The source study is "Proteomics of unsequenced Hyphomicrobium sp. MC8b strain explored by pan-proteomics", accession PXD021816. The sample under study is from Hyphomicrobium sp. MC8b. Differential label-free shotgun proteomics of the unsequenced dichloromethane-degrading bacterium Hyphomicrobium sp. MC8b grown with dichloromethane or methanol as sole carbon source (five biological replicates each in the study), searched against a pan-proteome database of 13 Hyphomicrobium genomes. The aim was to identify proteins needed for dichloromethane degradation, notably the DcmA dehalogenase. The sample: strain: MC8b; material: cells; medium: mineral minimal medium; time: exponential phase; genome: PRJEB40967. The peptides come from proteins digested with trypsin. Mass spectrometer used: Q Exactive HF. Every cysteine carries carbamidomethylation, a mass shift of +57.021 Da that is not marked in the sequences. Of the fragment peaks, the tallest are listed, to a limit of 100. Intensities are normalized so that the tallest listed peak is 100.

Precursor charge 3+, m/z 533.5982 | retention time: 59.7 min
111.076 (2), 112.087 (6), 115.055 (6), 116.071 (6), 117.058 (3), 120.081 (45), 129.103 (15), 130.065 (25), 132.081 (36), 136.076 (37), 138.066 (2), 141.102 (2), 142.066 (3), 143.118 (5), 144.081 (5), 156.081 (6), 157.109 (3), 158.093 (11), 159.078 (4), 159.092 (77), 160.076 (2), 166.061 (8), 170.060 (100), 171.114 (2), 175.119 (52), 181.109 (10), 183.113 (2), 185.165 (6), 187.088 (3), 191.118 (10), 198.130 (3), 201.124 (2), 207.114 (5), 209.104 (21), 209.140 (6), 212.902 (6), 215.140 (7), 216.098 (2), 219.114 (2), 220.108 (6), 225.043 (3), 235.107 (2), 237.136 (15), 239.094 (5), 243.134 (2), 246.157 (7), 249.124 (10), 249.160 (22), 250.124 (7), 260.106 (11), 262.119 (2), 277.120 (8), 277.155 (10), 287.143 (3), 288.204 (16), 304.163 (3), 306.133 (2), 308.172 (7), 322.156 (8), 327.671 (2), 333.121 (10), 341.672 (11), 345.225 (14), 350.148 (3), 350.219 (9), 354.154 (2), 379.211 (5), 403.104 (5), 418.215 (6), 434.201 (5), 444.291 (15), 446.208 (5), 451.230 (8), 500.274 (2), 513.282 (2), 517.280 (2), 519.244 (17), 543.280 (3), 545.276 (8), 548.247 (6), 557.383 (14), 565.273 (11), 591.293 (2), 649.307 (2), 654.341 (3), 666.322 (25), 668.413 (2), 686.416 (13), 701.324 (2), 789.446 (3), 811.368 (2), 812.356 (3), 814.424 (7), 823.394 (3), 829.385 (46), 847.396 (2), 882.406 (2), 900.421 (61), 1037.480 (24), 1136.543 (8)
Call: WYIVHAYTNFER
Estimated probability: 99%
Formula: C77H103N19O19; Monoisotopic mass: 1597.7678 Da; Precursor mass error: +3.1 ppm; Share of listed intensity explained: 55%; Bonds covered: 10 of 11; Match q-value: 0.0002; Precursor neutral mass: 1597.773 Da; Residues whose order the peaks leave open: W1-Y2
Peak labels: immonium R-NH3 112.087, immonium F 120.081, immonium Y 136.076, y1-H2O 157.109, y1-NH3 158.093, immonium W 159.092, y1 175.119, internal HA-CO 181.109, internal AY-CO 207.114, internal HA 209.104, internal VH-CO 209.140, internal TN 216.098, internal AY 235.107, internal VH 237.136, internal FE-CO 249.124, internal YI-CO 249.160, internal NF 262.119, internal FE 277.120, internal YI 277.155, y2 304.163, internal VHA 308.172, a2 322.156, b2 350.148, internal IVH 350.219, y3-NH3 434.201, y3 451.230, internal YIVH 513.282, y8++ 519.244, y4-NH3 548.247, y4 565.273, y5 666.322, y6-H2O 811.368, y6-NH3 812.356, y6 829.385, y7-H2O 882.406, y7 900.421, y8 1037.480, y9 1136.543